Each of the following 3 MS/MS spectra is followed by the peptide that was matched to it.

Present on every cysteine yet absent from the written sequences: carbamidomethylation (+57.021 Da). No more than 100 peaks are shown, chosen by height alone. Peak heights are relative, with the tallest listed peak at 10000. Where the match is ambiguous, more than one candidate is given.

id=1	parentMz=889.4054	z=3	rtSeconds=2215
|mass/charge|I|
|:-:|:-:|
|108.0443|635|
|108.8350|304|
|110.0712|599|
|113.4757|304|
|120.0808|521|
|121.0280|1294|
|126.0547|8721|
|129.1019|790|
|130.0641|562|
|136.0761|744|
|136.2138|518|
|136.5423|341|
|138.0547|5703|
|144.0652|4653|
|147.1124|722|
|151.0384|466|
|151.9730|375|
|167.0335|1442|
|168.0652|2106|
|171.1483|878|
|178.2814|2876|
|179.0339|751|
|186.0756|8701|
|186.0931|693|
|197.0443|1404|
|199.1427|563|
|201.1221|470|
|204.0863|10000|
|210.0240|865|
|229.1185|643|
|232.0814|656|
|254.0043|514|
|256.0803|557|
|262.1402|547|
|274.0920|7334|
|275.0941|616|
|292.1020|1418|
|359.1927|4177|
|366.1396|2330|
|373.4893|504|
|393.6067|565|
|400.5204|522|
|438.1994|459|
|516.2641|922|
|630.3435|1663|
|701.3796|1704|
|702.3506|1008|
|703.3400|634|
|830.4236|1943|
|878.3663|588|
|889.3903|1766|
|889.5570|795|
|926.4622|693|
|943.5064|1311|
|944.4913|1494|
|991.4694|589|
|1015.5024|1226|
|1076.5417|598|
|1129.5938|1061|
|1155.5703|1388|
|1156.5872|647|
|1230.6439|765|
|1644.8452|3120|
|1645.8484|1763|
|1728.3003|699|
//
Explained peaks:
147.1124  y1 +K
262.1402  y2 +D
359.1927  y3 +P
630.3435  y6 +GTI
701.3796  y7 +A
830.4236  y8 +E
943.5064  y9 +L
1129.5938  y10 +W
1230.6439  y11 +T
199.1427  b2 +VV
516.2641  b5 +TDT
702.3506  b6 +W
1015.5024  b9 +LEA
129.1019  y1-H2O
926.4622  b8-H2O
1155.5703  b11-H2O
171.1483  a2
138.0547  oxonium HexNAc fragment
144.0652  oxonium HexNAc fragment
168.0652  oxonium HexNAc-2H2O
186.0756  oxonium HexNAc-H2O
204.0863  oxonium HexNAc
274.0920  oxonium NeuAc-H2O
292.1020  oxonium NeuAc
366.1396  oxonium HexHexNAc
1644.8452  Y0
201.1221  internal VT
275.0941  oxonium NeuAc-H2O 13C
1645.8484  Y0 13C
Candidate: VVTDTWLEAGTIPDK + O-linked sugar of composition HexNAc2Hex2NeuAc1 (+1021.360 Da) (site open)
Confidence in the match: probable

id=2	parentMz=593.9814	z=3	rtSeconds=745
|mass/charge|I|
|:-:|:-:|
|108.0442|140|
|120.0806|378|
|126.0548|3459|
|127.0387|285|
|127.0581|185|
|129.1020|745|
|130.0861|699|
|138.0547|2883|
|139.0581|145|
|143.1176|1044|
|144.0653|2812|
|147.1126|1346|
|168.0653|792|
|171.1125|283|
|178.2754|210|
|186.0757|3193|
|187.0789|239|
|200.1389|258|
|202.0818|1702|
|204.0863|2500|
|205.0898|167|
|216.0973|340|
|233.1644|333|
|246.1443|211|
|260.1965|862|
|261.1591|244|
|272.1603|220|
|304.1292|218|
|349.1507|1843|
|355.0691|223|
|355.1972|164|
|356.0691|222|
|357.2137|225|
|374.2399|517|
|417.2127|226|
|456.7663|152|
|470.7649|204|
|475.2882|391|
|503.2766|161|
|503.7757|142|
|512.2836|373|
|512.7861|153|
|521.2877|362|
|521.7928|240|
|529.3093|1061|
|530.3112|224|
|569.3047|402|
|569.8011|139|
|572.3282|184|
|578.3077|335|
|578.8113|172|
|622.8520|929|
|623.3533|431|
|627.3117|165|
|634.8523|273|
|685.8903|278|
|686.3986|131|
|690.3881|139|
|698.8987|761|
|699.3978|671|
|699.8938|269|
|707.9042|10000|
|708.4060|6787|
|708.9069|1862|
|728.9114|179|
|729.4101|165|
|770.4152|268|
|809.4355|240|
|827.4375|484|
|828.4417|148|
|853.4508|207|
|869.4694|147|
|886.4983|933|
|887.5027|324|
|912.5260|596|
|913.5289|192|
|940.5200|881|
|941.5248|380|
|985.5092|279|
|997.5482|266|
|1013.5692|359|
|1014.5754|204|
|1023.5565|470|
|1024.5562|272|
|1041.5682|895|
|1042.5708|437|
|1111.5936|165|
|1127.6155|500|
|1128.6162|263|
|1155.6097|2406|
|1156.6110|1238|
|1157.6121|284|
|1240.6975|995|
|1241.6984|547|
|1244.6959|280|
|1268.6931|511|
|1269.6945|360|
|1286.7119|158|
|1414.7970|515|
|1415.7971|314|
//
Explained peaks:
147.1126  y1 +K
260.1965  y2 +I
374.2399  y3 +N
475.2882  y4 +T
886.4983  y9
572.3282  y11++ +TR
1244.6959  y12 +T
622.8520  y12++
171.1125  b2 +GL
272.1603  b3 +T
529.3093  b5 +TR
770.4152  b8 +PGS
827.4375  b9 +G
940.5200  b10 +L
470.7649  b10++
1041.5682  b11 +T
521.2877  b11++
1155.6097  b12 +N
578.3077  b12++
1268.6931  b13 +I
634.8523  b13++
129.1020  y1-H2O
130.0861  y1-NH3
357.2137  y3-NH3
869.4694  y9-NH3
355.1972  b4-H2O
512.2836  b5-NH3
1023.5565  b11-H2O
569.3047  b12-H2O++
143.1176  a2
912.5260  a10
1013.5692  a11
1127.6155  a12
1240.6975  a13
138.0547  oxonium HexNAc fragment
144.0653  oxonium HexNAc fragment
168.0653  oxonium HexNAc-2H2O
186.0757  oxonium HexNAc-H2O
204.0863  oxonium HexNAc
707.9042  Y0++
1414.7970  Y0
202.0818  internal GSG
216.0973  internal TN
139.0581  oxonium HexNAc fragment 13C
187.0789  oxonium HexNAc-H2O 13C
205.0898  oxonium HexNAc 13C
521.7928  b11++ 13C
530.3112  b5 13C
569.8011  b12-H2O++ 13C
578.8113  b12++ 13C
623.3533  y12++ 13C
708.4060  Y0++ 13C
708.9069  Y0++ 13C2
828.4417  b9 13C
887.5027  y9 13C
913.5289  a10 13C
941.5248  b10 13C
1014.5754  a11 13C
1024.5562  b11-H2O 13C
1042.5708  b11 13C
1128.6162  a12 13C
1156.6110  b12 13C
1157.6121  b12 13C2
1241.6984  a13 13C
1269.6945  b13 13C
1415.7971  Y0 13C
Candidate: GLTTRPGSGLTNIK with O-linked sugar of composition HexNAc1Hex1 (+365.132 Da); the site is not settled
Confidence in the match: probable

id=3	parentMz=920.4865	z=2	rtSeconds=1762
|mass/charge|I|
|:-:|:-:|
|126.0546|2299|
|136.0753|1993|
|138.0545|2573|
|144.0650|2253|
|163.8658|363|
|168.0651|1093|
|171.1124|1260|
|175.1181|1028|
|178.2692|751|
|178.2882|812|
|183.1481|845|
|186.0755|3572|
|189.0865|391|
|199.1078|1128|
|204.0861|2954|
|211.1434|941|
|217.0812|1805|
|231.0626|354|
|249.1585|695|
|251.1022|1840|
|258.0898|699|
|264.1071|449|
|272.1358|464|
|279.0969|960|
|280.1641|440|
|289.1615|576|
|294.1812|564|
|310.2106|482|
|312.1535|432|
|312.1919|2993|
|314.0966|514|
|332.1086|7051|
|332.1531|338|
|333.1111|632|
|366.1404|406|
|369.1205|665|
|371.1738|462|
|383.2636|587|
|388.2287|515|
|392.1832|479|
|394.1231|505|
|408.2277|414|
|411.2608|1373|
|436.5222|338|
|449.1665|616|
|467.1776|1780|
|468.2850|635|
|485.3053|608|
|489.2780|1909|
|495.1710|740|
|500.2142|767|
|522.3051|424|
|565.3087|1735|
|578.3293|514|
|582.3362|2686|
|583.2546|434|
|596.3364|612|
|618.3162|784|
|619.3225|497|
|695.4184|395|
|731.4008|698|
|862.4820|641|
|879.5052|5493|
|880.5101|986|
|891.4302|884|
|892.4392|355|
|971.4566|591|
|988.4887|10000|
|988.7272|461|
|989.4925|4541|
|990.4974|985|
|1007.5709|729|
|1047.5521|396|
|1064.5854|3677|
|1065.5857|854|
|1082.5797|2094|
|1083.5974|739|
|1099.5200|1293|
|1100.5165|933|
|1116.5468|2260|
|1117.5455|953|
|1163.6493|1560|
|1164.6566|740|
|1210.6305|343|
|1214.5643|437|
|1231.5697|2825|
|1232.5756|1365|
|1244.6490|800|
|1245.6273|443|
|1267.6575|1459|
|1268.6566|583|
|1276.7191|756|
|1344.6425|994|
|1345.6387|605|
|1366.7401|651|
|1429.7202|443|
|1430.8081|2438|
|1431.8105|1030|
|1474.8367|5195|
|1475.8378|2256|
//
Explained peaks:
175.1181  y1 +R
582.3362  y6
695.4184  y7 +I
879.5052  y9 +PS
1007.5709  y10 +Q
1064.5854  y11 +G
1163.6493  y12 +V
1276.7191  y13 +I
199.1078  b2 +TP
312.1919  b3 +I
411.2608  b4 +V
468.2850  b5 +G
596.3364  b6 +Q
565.3087  y6-NH3
862.4820  y9-NH3
1047.5521  y11-NH3
294.1812  b3-H2O
578.3293  b6-H2O
171.1124  a2
383.2636  a4
138.0545  oxonium HexNAc fragment
144.0650  oxonium HexNAc fragment
168.0651  oxonium HexNAc-2H2O
186.0755  oxonium HexNAc-H2O
204.0861  oxonium HexNAc
366.1404  oxonium HexHexNAc
1474.8367  Y0
310.2106  internal PIV
408.2277  internal PGGPV
880.5101  y9 13C
1065.5857  y11 13C
1164.6566  y12 13C
1475.8378  Y0 13C
Candidate: TPIVGQPSIPGGPVR with O-linked sugar of composition HexNAc1Hex1 (+365.132 Da) (unlocalised)
Confidence in the match: probable

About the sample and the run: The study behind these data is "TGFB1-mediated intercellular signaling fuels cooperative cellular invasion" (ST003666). Origin (species): Homo sapiens. Conditioned media from leader and follower cultures; label-free LC-MS/MS proteomics on Orbitrap Fusion Lumos, searched against human UniProtKB/Swiss-Prot. Enzyme: trypsin. Fragment spectra were generated by HCD and measured on Thermo Orbitrap Fusion Lumos Tribrid.